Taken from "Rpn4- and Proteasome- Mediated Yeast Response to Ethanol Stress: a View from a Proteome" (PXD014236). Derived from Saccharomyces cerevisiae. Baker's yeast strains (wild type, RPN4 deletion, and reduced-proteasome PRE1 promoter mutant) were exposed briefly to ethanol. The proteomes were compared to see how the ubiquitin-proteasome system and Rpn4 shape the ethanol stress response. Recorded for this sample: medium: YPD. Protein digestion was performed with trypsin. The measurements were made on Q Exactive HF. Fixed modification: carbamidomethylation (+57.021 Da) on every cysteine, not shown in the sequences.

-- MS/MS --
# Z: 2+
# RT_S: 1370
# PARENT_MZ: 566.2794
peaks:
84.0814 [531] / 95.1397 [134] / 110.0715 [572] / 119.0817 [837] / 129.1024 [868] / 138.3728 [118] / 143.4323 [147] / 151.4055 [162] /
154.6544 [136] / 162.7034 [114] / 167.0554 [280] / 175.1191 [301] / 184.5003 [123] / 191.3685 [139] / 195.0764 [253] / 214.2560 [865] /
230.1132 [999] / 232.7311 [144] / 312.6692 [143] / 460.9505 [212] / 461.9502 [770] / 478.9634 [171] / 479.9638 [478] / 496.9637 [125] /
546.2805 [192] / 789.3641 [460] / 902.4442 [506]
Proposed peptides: {"TQINEYHAR": 0.99}
Mass error: -2.3 ppm
Backbone bonds with an ion: 4 of 8
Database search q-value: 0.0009
Protein: Putative Xaa-Pro aminopeptidase FRA1 (FRA1, Q07825)
Protein positions: 715-723
Taxon: Saccharomyces cerevisiae
Ions assigned: {"b2": 230.1132, "imm. H": 110.0715, "y7": 902.4442, "y6": 789.3641, "y1": 175.1191, "y4": 546.2805}